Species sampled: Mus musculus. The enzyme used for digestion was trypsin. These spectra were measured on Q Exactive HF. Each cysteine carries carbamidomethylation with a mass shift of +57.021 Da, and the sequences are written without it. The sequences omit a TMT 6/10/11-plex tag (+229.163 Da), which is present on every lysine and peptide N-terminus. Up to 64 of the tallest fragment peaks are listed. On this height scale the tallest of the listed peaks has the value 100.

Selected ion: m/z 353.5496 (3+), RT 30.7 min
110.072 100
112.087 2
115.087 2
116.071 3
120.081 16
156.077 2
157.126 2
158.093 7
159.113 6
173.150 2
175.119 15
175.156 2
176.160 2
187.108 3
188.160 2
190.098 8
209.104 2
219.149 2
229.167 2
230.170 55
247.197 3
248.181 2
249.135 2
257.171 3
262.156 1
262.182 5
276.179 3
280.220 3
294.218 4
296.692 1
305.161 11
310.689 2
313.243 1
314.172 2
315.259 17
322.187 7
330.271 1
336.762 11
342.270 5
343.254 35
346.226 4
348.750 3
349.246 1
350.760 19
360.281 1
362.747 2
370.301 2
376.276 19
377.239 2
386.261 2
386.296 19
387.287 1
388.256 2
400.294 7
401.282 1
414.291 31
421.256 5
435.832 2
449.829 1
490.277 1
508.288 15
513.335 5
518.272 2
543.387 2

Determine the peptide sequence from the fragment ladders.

Taking the precursor at m/z 353.5496 with its charge of 3+, we get a neutral mass of 1057.627 Da.

For the y series, read from the C-terminus and start from water plus a proton (19.018):
y1 175.119: +156.101 = R
y2 322.187: +147.068 = F
y3 421.256: +99.069 = V
y4 508.288: +87.032 = S
Step from the final y ion to the whole peptide (MH+): 550.35 = unidentified residues

b series read N-terminus first; origin at a proton (1.007):
b1 343.254: +342.247 = L/I with the terminal +229.16
b2 414.291: +71.037 = A

Across the two ladders, b 414.291 to the complement of y 508.288: 137.06 = H

This spectrum was matched to IAHSVFR, which has a computed mass of 1057.624 Da. Telling L from I takes more than these masses.

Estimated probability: 99%
Matched peaks: 110.072: H immonium, 112.087: R-NH3 immonium, 120.081: F immonium, 158.093: y1-NH3, 159.113: int. SV-CO, 175.119: y1, 187.108: int. SV, 209.104: int. AH, 230.170: intact tag, 276.179: b3²⁺, 305.161: y2-NH3, 310.689: b4-H2O²⁺, 314.172: y5-H2O²⁺, 315.259: a1, 322.187: y2, 343.254: b1, 386.296: a2, 414.291: b2, 421.256: y3, 490.277: y4-H2O, 508.288: y4